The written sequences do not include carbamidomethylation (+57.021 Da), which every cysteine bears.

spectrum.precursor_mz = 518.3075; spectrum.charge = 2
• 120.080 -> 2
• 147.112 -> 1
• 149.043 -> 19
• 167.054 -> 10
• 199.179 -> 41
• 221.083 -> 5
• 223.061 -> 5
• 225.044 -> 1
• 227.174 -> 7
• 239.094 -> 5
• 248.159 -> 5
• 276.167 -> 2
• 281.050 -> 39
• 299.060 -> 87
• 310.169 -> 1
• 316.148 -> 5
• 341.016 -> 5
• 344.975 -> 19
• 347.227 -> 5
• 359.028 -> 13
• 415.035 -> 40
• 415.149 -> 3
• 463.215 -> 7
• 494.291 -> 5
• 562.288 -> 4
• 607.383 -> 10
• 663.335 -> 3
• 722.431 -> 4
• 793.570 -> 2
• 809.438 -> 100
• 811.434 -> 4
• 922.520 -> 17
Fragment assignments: 120.080 (immonium F) | 147.112 (y1) | 199.179 (a2) | 227.174 (b2) | 248.159 (y2) | 316.148 (internal ISD) | 347.227 (y3) | 463.215 (internal SDIF) | 494.291 (y4) | 607.383 (y5) | 809.438 (y7) | 922.520 (y8)
Possible sequences:
- IISDIFVTK (99%)
Precursor error: -0.7 ppm; Intensity explained: 43%; Backbone bonds with an ion: 7 of 8; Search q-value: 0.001; From protein: IST1 homolog (Ist1, Q9VRY6); Protein positions: 119-127; Precursor neutral mass: 1034.600 Da

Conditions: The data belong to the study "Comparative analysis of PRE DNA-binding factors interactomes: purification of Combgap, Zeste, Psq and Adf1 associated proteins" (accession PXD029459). Organism of origin: Drosophila melanogaster. Experimental condition: strain: S2 cells; material: nuclear extract; extract: immunoprecipitation eluate. Protein digestion was performed with trypsin. Instrument = Orbitrap Fusion Lumos.